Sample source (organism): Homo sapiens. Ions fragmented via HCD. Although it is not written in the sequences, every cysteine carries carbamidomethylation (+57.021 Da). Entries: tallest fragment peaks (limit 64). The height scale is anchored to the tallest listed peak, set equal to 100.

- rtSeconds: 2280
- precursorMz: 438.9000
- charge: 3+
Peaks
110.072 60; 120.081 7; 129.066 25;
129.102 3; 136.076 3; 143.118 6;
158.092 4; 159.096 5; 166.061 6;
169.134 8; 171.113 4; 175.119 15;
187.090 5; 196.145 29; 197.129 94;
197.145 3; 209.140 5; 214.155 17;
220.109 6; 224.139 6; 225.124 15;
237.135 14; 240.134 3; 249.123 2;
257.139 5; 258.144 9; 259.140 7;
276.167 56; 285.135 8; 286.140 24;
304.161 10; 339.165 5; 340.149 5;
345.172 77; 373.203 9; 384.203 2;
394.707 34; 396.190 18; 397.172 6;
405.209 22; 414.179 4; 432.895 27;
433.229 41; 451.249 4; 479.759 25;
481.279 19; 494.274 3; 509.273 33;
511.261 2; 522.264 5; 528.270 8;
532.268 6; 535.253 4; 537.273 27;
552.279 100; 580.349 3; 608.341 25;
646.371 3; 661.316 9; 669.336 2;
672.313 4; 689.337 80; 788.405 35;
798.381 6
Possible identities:
1. QIDGIVHFETR (confidence 0.99)
Elemental formula: C58H91N17O18 | Calculated monoisotopic mass: 1313.6728 Da | Matched intensity: 76% | Bonds covered: 9 of 10 | Residues whose order the peaks leave open: Q1-I2
Annotated peaks:
ion	m/z
immonium H	110.072
immonium F	120.081
internal GI-CO	143.118
y(1)-NH3	158.092
internal GI	171.113
y(1)	175.119
internal VH-CO	209.140
a(2)	214.155
b(2)-H2O	224.139
b(2)-NH3	225.124
internal VH	237.135
internal HF-CO	257.139
y(2)-NH3	259.140
y(2)	276.167
internal HF	285.135
internal IDG	286.140
b(3)-H2O	339.165
b(3)-NH3	340.149
y(5)^2	345.172
b(7)-H2O^2	373.203
internal VHF	384.203
y(6)^2	394.707
b(4)-H2O	396.190
b(4)-NH3	397.172
y(3)	405.209
internal HFE	414.179
precursor-H2O^3	432.895
precursor-H2O^3 iso1	433.229
y(7)^2	451.249
y(8)^2	479.759
b(5)-H2O	509.273
b(9)-H2O^2	511.261
y(9)-H2O^2	528.270
y(4)-NH3	535.253
y(9)^2	537.273
y(4)	552.279
b(6)-H2O	608.341
y(5)-NH3	672.313
y(5)	689.337
y(6)	788.405